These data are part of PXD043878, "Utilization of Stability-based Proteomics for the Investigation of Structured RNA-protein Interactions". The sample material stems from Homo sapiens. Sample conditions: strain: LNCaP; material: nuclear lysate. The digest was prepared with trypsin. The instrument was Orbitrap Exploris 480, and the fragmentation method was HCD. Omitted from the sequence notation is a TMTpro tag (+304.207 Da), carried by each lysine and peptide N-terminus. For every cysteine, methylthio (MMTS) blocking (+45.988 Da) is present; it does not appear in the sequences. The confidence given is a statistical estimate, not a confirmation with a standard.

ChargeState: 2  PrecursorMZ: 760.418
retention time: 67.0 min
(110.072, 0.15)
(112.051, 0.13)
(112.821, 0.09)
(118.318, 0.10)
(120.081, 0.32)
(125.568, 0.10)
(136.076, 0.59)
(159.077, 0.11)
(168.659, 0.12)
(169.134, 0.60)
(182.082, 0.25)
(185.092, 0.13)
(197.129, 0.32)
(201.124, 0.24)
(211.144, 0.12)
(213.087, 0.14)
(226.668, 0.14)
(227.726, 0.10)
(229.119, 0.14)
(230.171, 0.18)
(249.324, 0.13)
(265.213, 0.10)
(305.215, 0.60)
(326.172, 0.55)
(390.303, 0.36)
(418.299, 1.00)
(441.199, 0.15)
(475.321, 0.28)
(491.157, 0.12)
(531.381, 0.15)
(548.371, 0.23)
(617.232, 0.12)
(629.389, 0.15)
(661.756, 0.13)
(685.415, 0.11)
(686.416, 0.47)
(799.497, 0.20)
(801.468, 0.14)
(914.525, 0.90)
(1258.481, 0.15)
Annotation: 136.076 imm. Y, 169.134 PV-CO internal, 182.082 y1, 185.092 DP-CO internal, 197.129 PV internal, 201.124 LD-CO internal, 213.087 DP internal, 229.119 LD internal, 305.215 tag ion, 326.172 LDP internal, 390.303 a1, 418.299 b1, 441.199 DPVE internal, 475.321 b2, 629.389 b4, 686.416 b5, 799.497 b6, 914.525 b7
Top candidate: LGPGGLDPVEVY
Match confidence: high, 99%
Mods: only the fixed ones
Share of listed intensity explained: 70%
Backbone bonds with an ion: 7 of 11
Observed mass: 1518.821 Da
Order not fixed by the main ion series: P3-G4, P8-V11